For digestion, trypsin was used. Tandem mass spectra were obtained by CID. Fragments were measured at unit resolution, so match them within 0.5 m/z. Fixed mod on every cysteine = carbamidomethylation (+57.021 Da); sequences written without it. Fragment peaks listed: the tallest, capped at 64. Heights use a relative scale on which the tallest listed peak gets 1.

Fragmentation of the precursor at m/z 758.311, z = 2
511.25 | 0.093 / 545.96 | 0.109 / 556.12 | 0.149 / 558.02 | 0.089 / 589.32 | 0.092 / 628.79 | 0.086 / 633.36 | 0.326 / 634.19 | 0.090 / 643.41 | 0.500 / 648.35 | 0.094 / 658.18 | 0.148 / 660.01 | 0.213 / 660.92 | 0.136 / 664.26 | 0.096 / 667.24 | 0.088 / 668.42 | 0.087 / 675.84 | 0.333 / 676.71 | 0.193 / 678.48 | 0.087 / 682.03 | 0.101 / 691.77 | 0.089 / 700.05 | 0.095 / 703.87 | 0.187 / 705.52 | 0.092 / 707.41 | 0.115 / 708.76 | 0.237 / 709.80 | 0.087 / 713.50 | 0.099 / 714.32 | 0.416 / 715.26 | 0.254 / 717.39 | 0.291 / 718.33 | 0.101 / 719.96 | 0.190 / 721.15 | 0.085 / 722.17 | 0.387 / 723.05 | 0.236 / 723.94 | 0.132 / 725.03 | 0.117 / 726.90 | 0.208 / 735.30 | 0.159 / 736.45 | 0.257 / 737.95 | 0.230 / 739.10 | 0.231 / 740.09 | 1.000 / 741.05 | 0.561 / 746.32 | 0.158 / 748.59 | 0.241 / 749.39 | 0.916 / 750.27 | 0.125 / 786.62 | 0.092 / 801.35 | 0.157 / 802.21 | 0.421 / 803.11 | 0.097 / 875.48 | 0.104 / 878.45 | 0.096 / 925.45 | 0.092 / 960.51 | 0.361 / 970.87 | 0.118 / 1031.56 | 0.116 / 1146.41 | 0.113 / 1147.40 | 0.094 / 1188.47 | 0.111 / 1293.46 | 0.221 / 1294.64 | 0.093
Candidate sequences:
  VVEKEESDDDM[+15.9949]GF [0.99]
PTMs: oxidation on M11 | Elemental formula: C62H94N14O28S | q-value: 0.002 | Measured neutral mass: 1514.607 Da | Cleavage: one end was not made by the enzyme
Annotation: 802.21 [y7], 1188.47 [y10], 708.76 [y12(2+)], 714.32 [b6], 801.35 [b7], 1031.56 [b9], 1146.41 [b10], 1293.46 [b11], 675.84 [b12(2+)], 749.39 [precursor-H2O(2+)], 803.11 [y7 iso1], 1147.40 [b10 iso1], 1294.64 [b11 iso1]